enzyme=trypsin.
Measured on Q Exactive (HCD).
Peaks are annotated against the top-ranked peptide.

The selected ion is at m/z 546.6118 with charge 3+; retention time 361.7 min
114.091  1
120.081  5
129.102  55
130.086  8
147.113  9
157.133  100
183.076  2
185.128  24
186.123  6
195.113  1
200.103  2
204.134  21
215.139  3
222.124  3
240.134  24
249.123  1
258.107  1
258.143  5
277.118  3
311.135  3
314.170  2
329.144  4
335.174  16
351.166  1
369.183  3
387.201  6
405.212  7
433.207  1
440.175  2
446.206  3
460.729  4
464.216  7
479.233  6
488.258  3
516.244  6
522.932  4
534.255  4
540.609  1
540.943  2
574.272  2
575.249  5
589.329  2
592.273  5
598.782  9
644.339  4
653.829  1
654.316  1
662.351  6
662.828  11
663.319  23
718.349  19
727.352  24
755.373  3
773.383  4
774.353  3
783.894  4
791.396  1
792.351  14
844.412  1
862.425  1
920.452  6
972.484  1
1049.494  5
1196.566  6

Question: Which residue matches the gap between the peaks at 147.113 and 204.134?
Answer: That is a gap of 57.021, so it matches glycine (G) (residue mass 57.021).

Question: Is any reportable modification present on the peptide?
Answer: Modifications to report: none.

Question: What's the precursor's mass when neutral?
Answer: The expression (m/z − 1.00728) × 3 evaluates to 1636.814 Da.

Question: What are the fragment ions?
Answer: 147.113 [y1], 204.134 [y2], 335.174 [y3], 464.216 [y4], 592.273 [y5], 663.319 [y6], 792.351 [y7], 920.452 [y8], 460.729 [y8++], 1049.494 [y9], 1196.566 [y10], 598.782 [y10++], 662.828 [y11++], 727.352 [y12++], 783.894 [y13++], 522.932 [y13+++], 185.128 [b2], 314.170 [b3], 589.329 [b5], 488.258 [b8++], 129.102 [y1-H2O], 130.086 [y1-NH3], 186.123 [y2-H2O], 446.206 [y4-H2O], 574.272 [y5-H2O], 575.249 [y5-NH3], 774.353 [y7-H2O], 516.244 [y9-H2O++], 653.829 [y11-H2O++], 654.316 [y11-NH3++], 718.349 [y12-H2O++], 157.133 [a2], 540.609 [precursor-H2O+++], 540.943 [precursor-NH3+++], 200.103 [int(AQ)], 240.134 [int(EK-H2O)], 249.123 [int(FE-CO)], 258.107 [int(QE)], 258.143 [int(EK)], 277.118 [int(FE)], 311.135 [int(EAQ-H2O)], 329.144 [int(EAQ)], 387.201 [int(EKF-H2O)], 405.212 [int(EKF)], 534.255 [int(EKFE)], 120.081 [immonium F]

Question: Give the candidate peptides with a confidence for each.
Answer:
- AIEKFEKEAQEMGK 99%